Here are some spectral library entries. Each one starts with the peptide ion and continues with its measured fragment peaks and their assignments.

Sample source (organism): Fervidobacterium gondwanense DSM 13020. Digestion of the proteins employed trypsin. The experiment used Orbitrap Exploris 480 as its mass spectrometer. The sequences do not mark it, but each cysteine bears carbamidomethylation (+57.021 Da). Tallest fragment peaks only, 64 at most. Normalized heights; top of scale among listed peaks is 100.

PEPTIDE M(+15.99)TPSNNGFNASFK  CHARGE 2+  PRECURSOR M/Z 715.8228
```text
120.080(11%) (immonium F)
122.714(10%)
129.066(19%)
129.102(16%) (y1-H2O)
130.086(14%) (y1-NH3)
146.512(11%)
157.097(47%)
170.729(12%)
178.054(30%)
181.096(14%)
210.025(21%)
221.095(46%) (a2)
226.537(77%)
226.569(57%)
249.090(47%) (b2)
260.042(21%)
381.214(17%) (y3)
473.718(12%)
566.300(24%) (y5)
583.272(21%) (y11-NH3^2)
591.782(40%) (y11^2)
770.387(13%) (y7)
884.431(16%) (y8)
998.471(21%) (y9)
999.462(13%)
1085.497(33%) (y10)
1166.536(13%)
1182.548(100%) (y11)
1184.548(17%)
1269.853(12%)
```
Confidence: 99%